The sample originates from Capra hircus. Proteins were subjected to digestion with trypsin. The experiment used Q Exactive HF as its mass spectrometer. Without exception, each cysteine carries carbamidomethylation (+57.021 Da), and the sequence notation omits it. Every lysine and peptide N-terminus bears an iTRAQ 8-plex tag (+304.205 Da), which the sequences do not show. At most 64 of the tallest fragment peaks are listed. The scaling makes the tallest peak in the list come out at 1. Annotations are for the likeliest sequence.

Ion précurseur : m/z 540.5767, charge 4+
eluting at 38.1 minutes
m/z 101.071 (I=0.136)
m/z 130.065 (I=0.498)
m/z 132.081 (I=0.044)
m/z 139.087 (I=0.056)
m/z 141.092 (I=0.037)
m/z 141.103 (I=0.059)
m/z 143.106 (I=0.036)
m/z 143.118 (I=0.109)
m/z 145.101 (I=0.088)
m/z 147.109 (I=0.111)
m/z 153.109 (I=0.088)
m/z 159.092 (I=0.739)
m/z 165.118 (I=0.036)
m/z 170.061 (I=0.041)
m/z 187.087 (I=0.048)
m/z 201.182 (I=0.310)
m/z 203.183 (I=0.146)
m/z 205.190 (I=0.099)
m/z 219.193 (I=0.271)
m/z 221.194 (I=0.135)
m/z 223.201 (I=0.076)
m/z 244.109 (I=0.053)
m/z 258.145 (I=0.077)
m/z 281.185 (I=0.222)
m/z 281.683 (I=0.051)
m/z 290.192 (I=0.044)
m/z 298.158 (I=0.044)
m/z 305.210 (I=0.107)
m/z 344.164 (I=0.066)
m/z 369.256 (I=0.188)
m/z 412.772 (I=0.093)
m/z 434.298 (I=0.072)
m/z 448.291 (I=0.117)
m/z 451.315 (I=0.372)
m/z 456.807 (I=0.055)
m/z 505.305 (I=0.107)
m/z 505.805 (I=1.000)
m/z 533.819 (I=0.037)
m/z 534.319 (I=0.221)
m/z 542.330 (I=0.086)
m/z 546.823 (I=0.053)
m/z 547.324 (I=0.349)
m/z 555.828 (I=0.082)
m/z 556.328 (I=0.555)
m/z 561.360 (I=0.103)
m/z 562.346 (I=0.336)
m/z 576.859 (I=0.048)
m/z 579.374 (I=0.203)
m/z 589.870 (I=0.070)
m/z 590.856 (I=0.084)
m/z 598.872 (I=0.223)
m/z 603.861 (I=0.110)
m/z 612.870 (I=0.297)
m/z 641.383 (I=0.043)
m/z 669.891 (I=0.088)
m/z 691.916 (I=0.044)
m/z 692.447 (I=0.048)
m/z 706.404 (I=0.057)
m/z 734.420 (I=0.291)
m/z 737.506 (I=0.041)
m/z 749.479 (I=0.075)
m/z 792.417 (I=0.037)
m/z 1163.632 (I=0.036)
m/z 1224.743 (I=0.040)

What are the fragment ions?
451.315 (y1 +K); 579.374 (y2 +Q); 290.192 (y2++); 692.447 (y3 +I); 749.479 (y4 +G); 737.506 (b1 +K); 369.256 (b1++); 412.772 (b2++ +S); 448.291 (b3++ +A); 505.805 (b4++ +D); 556.328 (b5++ +T); 1224.743 (b6 +L); 612.870 (b6++); 734.420 (b8++ +WG); 561.360 (y2-H2O); 562.346 (y2-NH3); 547.324 (b5-H2O++); 603.861 (b6-H2O++); 101.071 (immonium Q); 159.092 (immonium W); 305.210 (tag ion)

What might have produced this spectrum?
KSADTLWGIQK (confidence 99%)

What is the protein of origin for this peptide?
L-lactate dehydrogenase (LDH-A, A0A452F4M2), residues 347 to 357; number of other genes with the same peptide: 4.

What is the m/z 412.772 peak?
The peak at m/z 412.772 belongs to b2++, i.e. the first 2 residues (KS), charge 2+.

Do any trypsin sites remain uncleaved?
Count: 1. Location: after K1.

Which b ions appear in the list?
b1, b2, b3, b4, b5, b6 and b8.